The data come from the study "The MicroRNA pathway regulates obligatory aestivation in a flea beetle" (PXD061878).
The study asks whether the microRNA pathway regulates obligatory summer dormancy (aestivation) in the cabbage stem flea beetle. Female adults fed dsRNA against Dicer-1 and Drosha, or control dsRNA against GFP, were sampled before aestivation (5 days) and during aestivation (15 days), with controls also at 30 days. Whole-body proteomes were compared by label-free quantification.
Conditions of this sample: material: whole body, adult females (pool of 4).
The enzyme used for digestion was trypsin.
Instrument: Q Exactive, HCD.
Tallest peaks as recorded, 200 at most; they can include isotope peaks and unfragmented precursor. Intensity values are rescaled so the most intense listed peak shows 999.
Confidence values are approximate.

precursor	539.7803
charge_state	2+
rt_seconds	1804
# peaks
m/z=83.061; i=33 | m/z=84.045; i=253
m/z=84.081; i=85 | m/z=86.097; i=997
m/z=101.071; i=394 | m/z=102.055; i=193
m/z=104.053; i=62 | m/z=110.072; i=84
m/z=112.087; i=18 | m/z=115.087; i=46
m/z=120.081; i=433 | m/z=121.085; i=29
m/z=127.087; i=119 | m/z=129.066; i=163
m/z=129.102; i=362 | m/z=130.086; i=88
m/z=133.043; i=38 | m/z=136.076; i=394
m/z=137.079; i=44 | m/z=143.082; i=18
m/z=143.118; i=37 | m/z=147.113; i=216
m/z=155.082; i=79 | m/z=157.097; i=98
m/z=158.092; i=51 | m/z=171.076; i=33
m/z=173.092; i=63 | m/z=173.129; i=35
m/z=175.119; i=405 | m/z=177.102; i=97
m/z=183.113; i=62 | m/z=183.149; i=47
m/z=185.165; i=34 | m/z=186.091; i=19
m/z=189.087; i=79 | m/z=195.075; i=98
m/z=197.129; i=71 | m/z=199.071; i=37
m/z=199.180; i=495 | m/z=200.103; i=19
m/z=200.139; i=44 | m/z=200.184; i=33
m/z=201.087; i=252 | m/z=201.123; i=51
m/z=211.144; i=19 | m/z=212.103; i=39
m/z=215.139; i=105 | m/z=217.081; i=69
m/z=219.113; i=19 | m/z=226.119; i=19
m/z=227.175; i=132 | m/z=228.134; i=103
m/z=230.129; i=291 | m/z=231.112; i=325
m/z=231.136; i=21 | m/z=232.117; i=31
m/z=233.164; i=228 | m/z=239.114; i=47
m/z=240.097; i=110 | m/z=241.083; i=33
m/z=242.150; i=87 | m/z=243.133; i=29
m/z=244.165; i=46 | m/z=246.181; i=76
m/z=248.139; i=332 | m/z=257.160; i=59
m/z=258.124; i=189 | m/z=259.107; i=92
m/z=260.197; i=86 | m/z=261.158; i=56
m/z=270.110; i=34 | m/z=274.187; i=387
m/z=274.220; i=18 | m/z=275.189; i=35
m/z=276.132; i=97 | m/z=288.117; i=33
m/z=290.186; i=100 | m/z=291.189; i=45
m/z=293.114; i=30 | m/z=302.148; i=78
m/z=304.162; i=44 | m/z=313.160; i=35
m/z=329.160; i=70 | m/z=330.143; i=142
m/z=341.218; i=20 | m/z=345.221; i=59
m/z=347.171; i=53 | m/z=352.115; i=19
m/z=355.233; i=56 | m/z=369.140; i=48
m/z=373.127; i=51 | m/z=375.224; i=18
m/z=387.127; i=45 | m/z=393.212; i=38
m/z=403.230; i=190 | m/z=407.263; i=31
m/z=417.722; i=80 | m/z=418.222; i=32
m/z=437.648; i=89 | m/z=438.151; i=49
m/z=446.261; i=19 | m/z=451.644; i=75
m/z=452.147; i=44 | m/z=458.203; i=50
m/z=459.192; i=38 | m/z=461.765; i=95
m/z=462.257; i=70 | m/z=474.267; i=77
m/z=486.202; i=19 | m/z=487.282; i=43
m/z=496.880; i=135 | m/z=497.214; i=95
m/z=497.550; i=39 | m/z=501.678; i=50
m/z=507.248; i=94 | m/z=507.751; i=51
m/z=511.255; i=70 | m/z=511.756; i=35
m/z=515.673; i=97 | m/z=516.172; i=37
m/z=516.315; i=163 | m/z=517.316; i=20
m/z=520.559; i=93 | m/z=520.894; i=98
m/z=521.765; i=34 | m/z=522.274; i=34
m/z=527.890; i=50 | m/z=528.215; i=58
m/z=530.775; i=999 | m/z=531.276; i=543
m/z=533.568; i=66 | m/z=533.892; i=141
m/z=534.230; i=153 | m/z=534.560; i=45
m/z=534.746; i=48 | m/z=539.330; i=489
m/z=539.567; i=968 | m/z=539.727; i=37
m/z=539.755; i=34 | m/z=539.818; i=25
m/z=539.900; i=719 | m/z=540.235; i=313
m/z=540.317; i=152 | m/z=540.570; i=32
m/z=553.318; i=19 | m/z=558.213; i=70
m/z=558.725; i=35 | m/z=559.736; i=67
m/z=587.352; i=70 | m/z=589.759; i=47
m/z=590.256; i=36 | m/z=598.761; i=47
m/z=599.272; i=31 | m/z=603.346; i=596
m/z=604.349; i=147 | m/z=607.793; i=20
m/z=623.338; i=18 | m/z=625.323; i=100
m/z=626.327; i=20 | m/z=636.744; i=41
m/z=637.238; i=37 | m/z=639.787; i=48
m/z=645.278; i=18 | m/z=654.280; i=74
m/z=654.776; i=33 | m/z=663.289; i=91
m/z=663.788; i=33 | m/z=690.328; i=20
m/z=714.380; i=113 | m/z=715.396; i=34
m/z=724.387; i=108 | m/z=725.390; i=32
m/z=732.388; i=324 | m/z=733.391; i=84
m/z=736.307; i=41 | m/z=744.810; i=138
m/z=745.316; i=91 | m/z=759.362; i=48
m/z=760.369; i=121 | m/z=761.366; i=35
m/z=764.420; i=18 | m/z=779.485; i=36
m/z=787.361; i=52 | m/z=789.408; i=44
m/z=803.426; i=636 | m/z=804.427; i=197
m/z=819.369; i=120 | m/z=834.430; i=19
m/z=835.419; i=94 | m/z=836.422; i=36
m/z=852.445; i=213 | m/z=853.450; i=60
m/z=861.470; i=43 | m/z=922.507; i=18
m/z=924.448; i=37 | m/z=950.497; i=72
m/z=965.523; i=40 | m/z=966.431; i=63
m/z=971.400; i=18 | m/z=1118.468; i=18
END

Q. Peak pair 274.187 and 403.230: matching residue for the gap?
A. Spacing 129.043 -> glutamate (E), residue mass 129.043.

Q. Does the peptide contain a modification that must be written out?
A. The answer is no.

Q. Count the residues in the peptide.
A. Residue count: 9.

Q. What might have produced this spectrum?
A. QFAESLEVR (99%)

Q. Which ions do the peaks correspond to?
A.
175.119 → y1
274.187 → y2
403.230 → y3
516.315 → y4
603.346 → y5
732.388 → y6
803.426 → y7
950.497 → y8
276.132 → b2
347.171 → b3
158.092 → y1-NH3
257.160 → y2-NH3
714.380 → y6-H2O
393.212 → y7-H2O++
258.124 → b2-H2O
259.107 → b2-NH3
329.160 → b3-H2O
330.143 → b3-NH3
458.203 → b4-H2O
459.192 → b4-NH3
787.361 → b7-H2O
101.071 → a1
248.139 → a2
530.775 → prec-H2O++
173.092 → internal AE-CO
173.129 → internal SL-CO
183.113 → internal SL-H2O
189.087 → internal ES-CO
199.071 → internal ES-H2O
201.087 → internal AE
201.123 → internal SL
215.139 → internal LE-CO
217.081 → internal ES
219.113 → internal FA
243.133 → internal LE
270.110 → internal AES-H2O
288.117 → internal AES
84.045 → imm E-H2O
86.097 → imm L/I
102.055 → imm E
112.087 → imm R-NH3
120.081 → imm F
121.085 → imm F isotope
275.189 → y2 isotope
517.316 → y4 isotope
531.276 → prec-H2O++ isotope
604.349 → y5 isotope
733.391 → y6 isotope
804.427 → y7 isotope